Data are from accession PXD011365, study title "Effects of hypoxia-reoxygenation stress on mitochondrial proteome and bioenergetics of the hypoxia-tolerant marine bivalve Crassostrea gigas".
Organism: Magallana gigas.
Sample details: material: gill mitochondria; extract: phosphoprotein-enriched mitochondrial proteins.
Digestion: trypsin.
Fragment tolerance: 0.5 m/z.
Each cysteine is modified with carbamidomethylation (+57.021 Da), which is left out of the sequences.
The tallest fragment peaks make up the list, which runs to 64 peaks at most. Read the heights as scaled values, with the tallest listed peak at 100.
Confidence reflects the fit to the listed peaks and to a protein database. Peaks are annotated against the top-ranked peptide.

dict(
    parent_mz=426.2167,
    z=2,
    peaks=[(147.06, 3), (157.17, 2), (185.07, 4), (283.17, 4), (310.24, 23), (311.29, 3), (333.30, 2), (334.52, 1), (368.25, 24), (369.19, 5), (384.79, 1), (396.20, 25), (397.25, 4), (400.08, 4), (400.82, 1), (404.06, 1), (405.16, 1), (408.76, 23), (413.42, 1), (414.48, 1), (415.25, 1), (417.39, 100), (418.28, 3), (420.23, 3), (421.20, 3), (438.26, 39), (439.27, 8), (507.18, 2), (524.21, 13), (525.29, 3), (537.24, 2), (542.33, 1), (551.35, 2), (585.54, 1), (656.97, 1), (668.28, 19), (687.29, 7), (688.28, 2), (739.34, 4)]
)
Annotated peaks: y(1) +K at 147.06; y(2) +Y at 310.24; y(3) +Q at 438.26; y(4) +I at 551.35; y(3)-H2O at 420.23; b(3)-H2O at 283.17; b(4)-H2O at 396.20; b(5)-H2O at 524.21; b(6)-H2O at 687.29; precursor-H2O 2+ at 417.39; y(3) M+1 at 439.27
Peptide call: EGNIQYK [0.99]
Formula: C37H58N10O13
Theoretical neutral mass: 850.4185 Da
Intensity explained: 65%
Backbone bonds with an ion: 4 of 6
Observed mass: 850.419 Da
Residues whose order the peaks leave open: E1-N3